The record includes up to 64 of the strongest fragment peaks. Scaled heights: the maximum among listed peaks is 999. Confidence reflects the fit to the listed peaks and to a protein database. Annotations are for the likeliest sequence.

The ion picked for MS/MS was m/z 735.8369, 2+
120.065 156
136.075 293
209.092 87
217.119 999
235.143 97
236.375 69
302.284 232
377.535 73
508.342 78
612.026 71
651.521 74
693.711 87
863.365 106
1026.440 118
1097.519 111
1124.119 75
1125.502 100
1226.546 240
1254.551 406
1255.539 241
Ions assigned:
  120.065 y1 +T
  217.119 y2 +P
  863.365 b7
  1026.440 b8 +Y
  1125.502 b9 +V
  1254.551 b10 +E
  1097.519 a9
  136.075 imm. Y
Leading candidate: RWGNEGYYVEPT, 90%
Chemical formula: C67H91N17O21
Error: +1.2 ppm
Intensity explained: 62%
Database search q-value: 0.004
Specificity: one end was not made by the enzyme
Stretches of unproven order: R1-Y7

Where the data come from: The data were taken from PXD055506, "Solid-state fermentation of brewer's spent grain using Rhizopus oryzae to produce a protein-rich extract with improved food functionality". The study's record names Hordeum vulgare and Rhizopus arrhizus. Brewer's spent grain, a brewing side stream, was fermented in solid state with the edible fungus Rhizopus oryzae to make a protein-rich extract for food use. Proteomics characterised the protein composition of raw and fermented spent grain and of protein extracts made from fermented and non-fermented grain, including different fermentation times. Recorded for this sample: treatment: solid-state fermentation with Rhizopus oryzae; material: brewer's spent grain. For digestion, trypsin was used. Fragment spectra were generated by HCD and measured on Q Exactive HF.